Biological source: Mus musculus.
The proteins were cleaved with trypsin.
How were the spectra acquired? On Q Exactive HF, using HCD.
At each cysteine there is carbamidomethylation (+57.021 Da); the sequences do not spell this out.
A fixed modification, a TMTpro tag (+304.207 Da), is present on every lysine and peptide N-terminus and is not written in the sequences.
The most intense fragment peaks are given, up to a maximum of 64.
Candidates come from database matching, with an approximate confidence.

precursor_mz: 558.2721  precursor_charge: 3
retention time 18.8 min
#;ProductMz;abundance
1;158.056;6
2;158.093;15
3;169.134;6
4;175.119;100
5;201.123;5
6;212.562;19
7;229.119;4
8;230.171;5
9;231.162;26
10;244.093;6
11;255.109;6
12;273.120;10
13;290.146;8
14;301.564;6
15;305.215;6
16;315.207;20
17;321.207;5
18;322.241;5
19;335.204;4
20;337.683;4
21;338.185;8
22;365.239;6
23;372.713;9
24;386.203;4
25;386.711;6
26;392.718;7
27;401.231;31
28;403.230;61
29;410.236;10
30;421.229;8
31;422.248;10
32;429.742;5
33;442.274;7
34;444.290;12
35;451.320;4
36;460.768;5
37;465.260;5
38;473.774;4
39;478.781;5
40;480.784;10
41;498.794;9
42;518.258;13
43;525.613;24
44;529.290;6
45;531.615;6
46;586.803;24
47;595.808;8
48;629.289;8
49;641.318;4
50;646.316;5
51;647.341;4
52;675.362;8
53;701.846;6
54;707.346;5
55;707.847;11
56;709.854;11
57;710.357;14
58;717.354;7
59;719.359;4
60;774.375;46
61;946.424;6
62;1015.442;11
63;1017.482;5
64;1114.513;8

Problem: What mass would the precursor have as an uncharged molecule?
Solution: Mass (neutral) 1671.794 Da, computed as (m/z − 1.00728) × 3.

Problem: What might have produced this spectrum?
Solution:
#1 RVS(ph)GDGAQDLDR (high, 99%)

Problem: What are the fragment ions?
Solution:
y1-NH3: 158.093
y1: 175.119
int(DL-CO): 201.123
int(DL): 229.119
b1²⁺: 231.162
int(QD): 244.093
y2-NH3: 273.120
y2: 290.146
tag ion: 305.215
b3-H3PO4²⁺: 315.207
y3-NH3: 386.203
b5-H3PO4²⁺: 401.231
y3: 403.230
b6-H3PO4²⁺: 429.742
b7-H3PO4²⁺: 465.260
y4: 518.258
prec-H3PO4³⁺: 525.613
b8-H3PO4²⁺: 529.290
b9-H3PO4²⁺: 586.803
y5-NH3: 629.289
y5: 646.316
b3-NH3: 710.357
y6: 717.354
y7: 774.375
y9: 946.424
y10-H3PO4: 1015.442
y11-H3PO4: 1114.513